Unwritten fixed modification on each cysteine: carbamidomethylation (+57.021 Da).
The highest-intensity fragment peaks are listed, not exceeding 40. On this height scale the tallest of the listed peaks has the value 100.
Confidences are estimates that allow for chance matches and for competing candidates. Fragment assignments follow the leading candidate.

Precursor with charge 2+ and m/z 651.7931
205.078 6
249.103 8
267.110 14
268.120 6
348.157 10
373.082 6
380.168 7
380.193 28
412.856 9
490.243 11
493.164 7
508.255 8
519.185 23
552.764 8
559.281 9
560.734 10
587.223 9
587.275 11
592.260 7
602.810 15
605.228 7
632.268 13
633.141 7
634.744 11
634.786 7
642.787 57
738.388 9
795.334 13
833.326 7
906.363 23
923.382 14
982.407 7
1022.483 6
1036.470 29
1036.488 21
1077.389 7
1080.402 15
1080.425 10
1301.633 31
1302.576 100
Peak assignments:
b2-H2O: 249.103
b2: 267.110
int. Y[+79.9663]E: 373.082
b3: 380.193
b4-H2O: 490.243
b4: 508.255
y3: 519.185
y8^2+: 587.275
parent-H3PO4^2+: 602.810
y4: 632.268
parent-H2O^2+: 642.787
y5: 795.334
y6-NH3: 906.363
y6: 923.382
y7: 1036.470
parent: 1302.576
Match: EHLQYLY[+79.9663]EK, 99%
Modified residues: phosphorylation on Y7; Chemical formula: C57H84N13O20P; Calculated monoisotopic mass: 1301.5693 Da; Precursor mass error: +1.8 ppm; Share of listed intensity explained: 62%; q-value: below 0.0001; Residues whose order the peaks leave open: Y7-K9

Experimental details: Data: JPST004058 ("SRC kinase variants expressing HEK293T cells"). Species of origin: Homo sapiens. Peptides were generated by digestion with trypsin.